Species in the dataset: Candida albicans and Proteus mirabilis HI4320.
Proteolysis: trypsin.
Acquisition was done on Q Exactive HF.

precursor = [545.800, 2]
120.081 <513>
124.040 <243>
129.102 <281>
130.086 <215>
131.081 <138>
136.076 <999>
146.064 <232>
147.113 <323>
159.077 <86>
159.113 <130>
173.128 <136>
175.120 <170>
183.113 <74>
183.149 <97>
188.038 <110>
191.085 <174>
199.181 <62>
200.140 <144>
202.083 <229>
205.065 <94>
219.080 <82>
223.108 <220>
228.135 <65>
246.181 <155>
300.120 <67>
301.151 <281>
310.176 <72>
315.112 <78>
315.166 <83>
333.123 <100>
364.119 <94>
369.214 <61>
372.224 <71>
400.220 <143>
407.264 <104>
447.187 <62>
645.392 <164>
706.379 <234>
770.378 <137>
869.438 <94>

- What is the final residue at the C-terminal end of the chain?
  It is lysine (K).

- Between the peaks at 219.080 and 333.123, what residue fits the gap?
  Gap of 114.043 observed, consistent with residue mass 114.043 for asparagine (N).

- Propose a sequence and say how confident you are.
  #1 MSNLVSNVVK (99%)

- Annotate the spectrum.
  y1 (147.113), y1-H2O (129.102), y1-NH3 (130.086), a2 (191.085), y6 (645.392), y2 (246.181), b3 (333.123), b2 (219.080), b3-H2O (315.112)

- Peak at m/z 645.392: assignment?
  That's y6 at m/z 645.392, in other words the last 6 residues (VSNVVK), charge 1+.